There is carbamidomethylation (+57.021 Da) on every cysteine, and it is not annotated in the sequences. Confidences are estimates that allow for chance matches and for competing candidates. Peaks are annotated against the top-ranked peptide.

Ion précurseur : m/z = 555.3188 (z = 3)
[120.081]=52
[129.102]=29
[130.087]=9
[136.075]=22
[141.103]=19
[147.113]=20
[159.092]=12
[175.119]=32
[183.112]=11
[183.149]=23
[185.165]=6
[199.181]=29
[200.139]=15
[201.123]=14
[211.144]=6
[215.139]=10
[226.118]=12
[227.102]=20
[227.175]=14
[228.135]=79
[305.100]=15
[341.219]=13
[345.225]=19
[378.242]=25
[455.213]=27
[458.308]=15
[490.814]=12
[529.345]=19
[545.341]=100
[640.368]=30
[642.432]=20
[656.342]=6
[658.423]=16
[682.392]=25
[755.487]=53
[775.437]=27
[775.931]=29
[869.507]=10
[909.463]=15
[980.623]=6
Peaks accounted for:
mz,ion
545.341,y5
228.135,b2
175.119,y1
775.931,y14(2+)
455.213,int(PELD)
378.242,y7(2+)
183.149,int(LP-CO)
227.102,int(PE)
345.225,y3
658.423,y6
200.139,a2
458.308,y4
909.463,b8
201.123,int(LS)
341.219,b3
183.112,int(LS-H2O)
211.144,int(LP)
Best candidate: INLPELDNPLSLAVR [almost certain]
Mods: none
Bond coverage: 9 of 14
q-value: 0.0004
Protein: Protein transport protein Sec24C (PSYICH_LOCUS13853, A0A9P0GGX3)
Residues: 1284-1298
Protein's organism: Psylliodes chrysocephalus
Measured neutral mass: 1662.935 Da
Residues the ladder does not order: P4-N8, A13-V14

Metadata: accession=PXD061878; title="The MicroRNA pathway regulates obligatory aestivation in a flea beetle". Organism of origin: Psylliodes chrysocephalus. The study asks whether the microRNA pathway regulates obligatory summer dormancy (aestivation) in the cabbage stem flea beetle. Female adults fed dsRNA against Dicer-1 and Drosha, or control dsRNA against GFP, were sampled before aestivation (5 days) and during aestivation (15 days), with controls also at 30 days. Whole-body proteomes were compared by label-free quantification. Sample conditions: material: whole body, adult females (pool of 4). Enzyme used for proteolysis: trypsin. MS2 spectra: HCD, acquired on Q Exactive.